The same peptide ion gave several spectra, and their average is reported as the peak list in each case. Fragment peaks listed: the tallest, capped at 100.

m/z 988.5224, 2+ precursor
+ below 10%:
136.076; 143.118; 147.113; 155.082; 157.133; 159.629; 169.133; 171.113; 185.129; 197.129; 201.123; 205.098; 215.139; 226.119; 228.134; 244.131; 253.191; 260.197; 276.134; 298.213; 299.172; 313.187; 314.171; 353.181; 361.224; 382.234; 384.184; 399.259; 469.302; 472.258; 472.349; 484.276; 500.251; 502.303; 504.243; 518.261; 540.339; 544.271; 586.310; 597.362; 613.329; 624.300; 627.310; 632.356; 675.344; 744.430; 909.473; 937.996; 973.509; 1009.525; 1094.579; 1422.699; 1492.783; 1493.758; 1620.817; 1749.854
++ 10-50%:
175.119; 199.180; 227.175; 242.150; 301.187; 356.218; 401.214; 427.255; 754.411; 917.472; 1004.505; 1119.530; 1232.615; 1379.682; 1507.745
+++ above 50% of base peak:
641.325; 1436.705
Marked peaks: 641.33 (y5), 1436.71 (y12), 356.22 (b3), 227.18 (b2), 1119.53 (y9), 1232.62 (y10), 1004.51 (y8), 1507.75 (y13), 199.18 (a2), 401.21 (y3), 427.26 (internal LELA), 754.41 (y6), 175.12 (y1), 1379.68 (y11), 242.15 (internal LAG), 917.47 (y7), 1620.82 (y14), 314.17 (internal ELA), 744.43 (b7), 469.30 (b4), 624.30 (y5-NH3), 185.13 (internal LA), 384.18 (y3-NH3), 276.13 (internal AGF), 1749.85 (y15), 205.10 (internal GF), 136.08 (immonium Y), 540.34 (b5), 597.36 (b6), 544.27 (y4), 157.13 (internal LA-CO)
Shortlist: {"ILELAGFLDSYIPE(+14.02)PER": 0.99}
PTMs: methylation on E14
Molecular formula: C92H142N20O28
Share of listed intensity explained: 71%
Cleavages seen: 14 of 16

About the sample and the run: The sample material stems from Escherichia coli. Fragmentation was done with HCD.